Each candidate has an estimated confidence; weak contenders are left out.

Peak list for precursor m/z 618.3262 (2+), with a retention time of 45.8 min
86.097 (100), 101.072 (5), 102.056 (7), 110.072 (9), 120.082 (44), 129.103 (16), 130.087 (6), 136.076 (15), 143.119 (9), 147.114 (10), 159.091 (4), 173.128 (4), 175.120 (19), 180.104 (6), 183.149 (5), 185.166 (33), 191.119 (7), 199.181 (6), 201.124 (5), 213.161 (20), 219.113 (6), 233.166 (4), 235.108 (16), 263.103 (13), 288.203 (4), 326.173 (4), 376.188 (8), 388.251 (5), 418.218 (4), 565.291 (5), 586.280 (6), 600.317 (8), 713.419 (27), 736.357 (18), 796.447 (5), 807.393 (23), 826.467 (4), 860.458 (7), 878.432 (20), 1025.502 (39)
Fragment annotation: y1 (147.11), y4 (388.25), y7 (713.42), y8 (860.46), b2 (263.10), b3 (376.19), y1-H2O (129.10), y1-NH3 (130.09), y2-NH3 (201.12), a2 (235.11), PLD internal (326.17), imm L/I (86.10), imm F (120.08)
Rank 1: DFIM[Oxidation]PLDLGAK
Assignment confidence: 99%
Competing matches: none found
PTMs: oxidation on M4 | Monoisotopic mass: 1234.6268 Da | Mass error: +9.0 ppm | Matched intensity: 47% | Bond coverage: 5 of 10 | Source protein: D-2-hydroxyglutarate dehydrogenase, mitochondrial (D2HGDH, Q8N465) | Protein's organism: Homo sapiens | Order taken from the database: D1-F2, P5-D7, L8-A10

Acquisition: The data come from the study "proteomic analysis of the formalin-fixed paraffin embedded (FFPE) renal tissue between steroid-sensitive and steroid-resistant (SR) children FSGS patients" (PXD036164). Species: Homo sapiens. Recorded for this sample: material: kidney biopsy, formalin-fixed paraffin-embedded; clinical group: focal segmental glomerulosclerosis (children). For digestion, trypsin was used. The peptide ions were fragmented by HCD; the mass spectrometer was Q Exactive HF.